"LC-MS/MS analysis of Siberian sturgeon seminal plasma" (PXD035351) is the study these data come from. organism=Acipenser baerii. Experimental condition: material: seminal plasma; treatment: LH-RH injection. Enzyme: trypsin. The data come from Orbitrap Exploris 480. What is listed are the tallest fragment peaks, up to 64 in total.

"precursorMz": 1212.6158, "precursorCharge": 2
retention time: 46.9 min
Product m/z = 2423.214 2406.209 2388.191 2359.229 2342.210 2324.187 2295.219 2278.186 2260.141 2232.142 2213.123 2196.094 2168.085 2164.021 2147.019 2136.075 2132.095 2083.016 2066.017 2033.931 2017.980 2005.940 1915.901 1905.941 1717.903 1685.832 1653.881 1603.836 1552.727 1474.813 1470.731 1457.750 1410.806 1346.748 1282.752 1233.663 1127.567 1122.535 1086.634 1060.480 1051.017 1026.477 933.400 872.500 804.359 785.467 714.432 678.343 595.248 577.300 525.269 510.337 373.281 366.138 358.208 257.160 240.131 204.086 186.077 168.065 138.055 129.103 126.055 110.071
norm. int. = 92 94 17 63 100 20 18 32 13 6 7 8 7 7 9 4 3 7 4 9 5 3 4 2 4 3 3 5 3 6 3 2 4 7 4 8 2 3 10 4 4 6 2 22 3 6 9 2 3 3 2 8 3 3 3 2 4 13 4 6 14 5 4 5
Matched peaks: 373.28 y3 +LLK, 510.34 y4 +H, 714.43 y6 +GF, 785.47 y7 +A, 872.50 y8 +S, 1086.63 y10 +TI, 1233.66 y11 +M[Oxidation], 1346.75 y12 +L, 1474.81 y13 +Q, 1603.84 y14 +E, 1717.90 y15 +N, 2168.09 y19, 257.16 b2 +QK, 358.21 b3 +T, 1552.73 b13, 1026.48 b18^2, 129.10 y1-H2O, 1282.75 y12-CH4SO, 1410.81 y13-CH4SO, 2278.19 y20-H2O, 240.13 b2-NH3, 804.36 b7-NH3, 933.40 b8-NH3, 1060.48 b9-H2O, 1127.57 b10-CH4SO, 2033.93 b18-H2O, 2147.02 b19-H2O, 2260.14 b20-H2O, 110.07 immonium H
Possible identities: {"QKTTM[Oxidation]TNEQLM[Oxidation]TISAGFHLLK": "very strong, 99%"}
Monoisotopic mass: 2423.2189 Da; Precursor mass error: -0.8 ppm; Intensity explained: 28%; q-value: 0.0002; Precursor neutral mass: 2423.217 Da; Order taken from the database: Q1-K2, T4-T6, T12-I13, G16-F17, L19-K21